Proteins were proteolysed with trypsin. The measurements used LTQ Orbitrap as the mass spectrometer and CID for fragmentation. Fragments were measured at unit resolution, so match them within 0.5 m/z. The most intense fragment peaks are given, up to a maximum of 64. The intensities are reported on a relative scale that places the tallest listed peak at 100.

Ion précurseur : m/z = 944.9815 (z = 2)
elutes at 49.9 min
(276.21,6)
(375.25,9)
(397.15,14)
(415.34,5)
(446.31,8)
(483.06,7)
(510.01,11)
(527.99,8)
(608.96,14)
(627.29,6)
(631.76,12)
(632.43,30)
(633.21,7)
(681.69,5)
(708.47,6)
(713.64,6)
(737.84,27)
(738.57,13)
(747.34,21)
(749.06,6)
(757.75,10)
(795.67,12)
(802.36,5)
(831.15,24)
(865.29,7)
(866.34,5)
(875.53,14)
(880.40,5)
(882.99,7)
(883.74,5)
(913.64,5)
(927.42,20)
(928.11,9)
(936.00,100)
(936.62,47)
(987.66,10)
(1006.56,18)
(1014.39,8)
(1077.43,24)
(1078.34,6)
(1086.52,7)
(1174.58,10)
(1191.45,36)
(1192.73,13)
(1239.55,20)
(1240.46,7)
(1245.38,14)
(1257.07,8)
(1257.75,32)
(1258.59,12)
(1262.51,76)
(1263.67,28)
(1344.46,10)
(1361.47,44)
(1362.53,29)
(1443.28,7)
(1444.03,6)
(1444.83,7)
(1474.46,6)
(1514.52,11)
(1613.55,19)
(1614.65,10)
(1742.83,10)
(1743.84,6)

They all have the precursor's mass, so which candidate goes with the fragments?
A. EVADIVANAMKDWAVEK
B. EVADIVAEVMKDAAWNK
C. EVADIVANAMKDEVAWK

EVADIVANAMKDWAVEK, option A. Tally of matched b and y ions: 29 for A, 14 for B and 22 for C.

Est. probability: 99%
Peak labels:
- 936.00: precursor-H2O 2+
- 1262.51: y11
- 1361.47: y12
- 1191.45: y10
- 1257.75: b12
- 632.43: y5
- 1362.53: y12 iso1
- 1263.67: y11 iso1
- 737.84: y13 2+
- 831.15: y15 2+
- 1077.43: y9
- 747.34: y6
- 1239.55: b12-H2O
- 1613.55: b15
- 1006.56: y8
- 875.53: y7
- 397.15: b4-H2O
- 631.76: y11 2+
- 795.67: y14 2+
- 1258.59: b12 iso1
- 510.01: b5-H2O
- 1514.52: b14
- 1174.58: y10-NH3
- 1614.65: b15 iso1
- 1742.83: b16
- 757.75: b14 2+
- 1344.46: y12-NH3
- 375.25: y3
- 527.99: b5
- 446.31: y4
- 1014.39: b10
- 865.29: b9-H2O
- 1078.34: y9 iso1
- 1743.84: b16 iso1
- 627.29: b6
- 276.21: y2
- 880.40: y16 2+
- 415.34: b4